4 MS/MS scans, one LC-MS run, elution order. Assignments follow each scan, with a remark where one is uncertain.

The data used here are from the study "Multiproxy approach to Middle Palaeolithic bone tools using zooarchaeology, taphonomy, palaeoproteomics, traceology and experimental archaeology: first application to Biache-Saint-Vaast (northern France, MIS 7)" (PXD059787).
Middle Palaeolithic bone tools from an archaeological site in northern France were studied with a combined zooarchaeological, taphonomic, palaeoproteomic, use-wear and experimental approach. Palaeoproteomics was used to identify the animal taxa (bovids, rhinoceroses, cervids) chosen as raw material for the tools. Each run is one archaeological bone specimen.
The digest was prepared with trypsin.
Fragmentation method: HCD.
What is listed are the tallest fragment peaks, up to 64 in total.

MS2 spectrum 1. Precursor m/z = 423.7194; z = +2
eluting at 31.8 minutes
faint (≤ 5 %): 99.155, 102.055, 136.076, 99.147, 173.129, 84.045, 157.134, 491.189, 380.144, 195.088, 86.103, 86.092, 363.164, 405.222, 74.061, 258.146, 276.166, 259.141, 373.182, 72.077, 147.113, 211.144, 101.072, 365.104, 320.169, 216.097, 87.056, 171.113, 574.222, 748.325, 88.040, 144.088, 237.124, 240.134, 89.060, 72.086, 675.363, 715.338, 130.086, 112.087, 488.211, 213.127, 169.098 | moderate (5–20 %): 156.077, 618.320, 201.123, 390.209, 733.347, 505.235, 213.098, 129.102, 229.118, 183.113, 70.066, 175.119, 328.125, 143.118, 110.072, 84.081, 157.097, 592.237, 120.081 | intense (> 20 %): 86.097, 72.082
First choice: LDIDNTR (highly likely) or LDLDNTR (less likely)
Peak labels (top candidate): Imm-T = 74.061; Imm-L/I = 86.097; Imm-N = 87.056; Imm-D = 88.040; Imm-R-NH3 = 112.087; y1+ = 175.119; a2+ = 201.123; internal-NT = 216.097; b2+ = 229.118; y2-NH3+ = 259.141; y2+ = 276.166; y3-NH3+ = 373.182; y3+ = 390.209; y4-NH3+ = 488.211; y4+ = 505.235; y5+ = 618.320; y6-H2O+ = 715.338; y6+ = 733.347

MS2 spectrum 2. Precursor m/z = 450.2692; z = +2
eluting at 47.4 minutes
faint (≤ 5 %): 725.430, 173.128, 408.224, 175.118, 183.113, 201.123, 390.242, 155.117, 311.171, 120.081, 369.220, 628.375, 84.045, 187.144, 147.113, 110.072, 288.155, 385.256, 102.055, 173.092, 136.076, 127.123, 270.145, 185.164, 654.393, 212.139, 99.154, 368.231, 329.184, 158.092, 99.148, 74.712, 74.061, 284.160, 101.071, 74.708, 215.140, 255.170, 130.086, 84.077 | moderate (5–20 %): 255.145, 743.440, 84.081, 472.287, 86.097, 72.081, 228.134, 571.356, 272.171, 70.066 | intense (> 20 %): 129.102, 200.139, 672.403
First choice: QVLSVTPR (less likely) or QVISVTPR (less likely)
Peak labels (top candidate): Imm-P = 70.066; Imm-V = 72.081; Imm-T = 74.061; Imm-Q-NH3 = 84.045; Imm-L/I = 86.097; a1+ = 101.071; y1-NH3+ = 158.092; internal-LS-CO = 173.128; y1+ = 175.118; internal-LS-H2O = 183.113; a2+ = 200.139; internal-LS = 201.123; b2+ = 228.134; y2-NH3+ = 255.145; internal-SVT-H2O = 270.145; y2+ = 272.171; internal-SVT = 288.155; y4+ = 472.287; y6-H2O+ = 654.393; y6+ = 672.403

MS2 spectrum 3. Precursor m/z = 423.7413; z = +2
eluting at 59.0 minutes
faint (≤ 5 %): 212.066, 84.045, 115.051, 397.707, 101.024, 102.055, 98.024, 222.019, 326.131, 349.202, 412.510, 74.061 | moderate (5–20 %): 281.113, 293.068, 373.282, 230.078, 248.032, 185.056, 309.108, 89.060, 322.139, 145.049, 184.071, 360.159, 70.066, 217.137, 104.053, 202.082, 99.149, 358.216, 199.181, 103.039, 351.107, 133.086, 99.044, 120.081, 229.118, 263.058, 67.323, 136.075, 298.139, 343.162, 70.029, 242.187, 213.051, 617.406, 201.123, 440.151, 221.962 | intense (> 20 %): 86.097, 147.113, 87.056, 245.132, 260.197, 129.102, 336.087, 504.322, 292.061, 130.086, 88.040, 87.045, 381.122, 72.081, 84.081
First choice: NDIMLIK (almost certain)
Peak labels: Imm-K-NH3 = 84.081; Imm-L/I = 86.097; a1+ = 87.056; Imm-D = 88.040; Imm-M = 104.053; y1-H2O+ = 129.102; y1-NH3+ = 130.086; y1+ = 147.113; a2+ = 202.082; b2-H2O+ = 212.066; b2-NH3+ = 213.051; b2+ = 230.078; y2-H2O+ = 242.187; y2+ = 260.197; b3-NH3+ = 326.131; b3+ = 343.162; internal-IML = 358.216; internal-DIM = 360.159; y3+ = 373.282; y4+ = 504.322; y5+ = 617.406

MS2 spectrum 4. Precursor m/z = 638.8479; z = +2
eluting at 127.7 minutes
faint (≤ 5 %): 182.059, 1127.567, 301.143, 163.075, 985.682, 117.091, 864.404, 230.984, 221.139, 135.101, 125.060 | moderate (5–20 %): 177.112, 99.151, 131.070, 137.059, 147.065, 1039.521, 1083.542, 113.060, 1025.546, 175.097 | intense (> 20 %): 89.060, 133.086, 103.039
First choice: unknown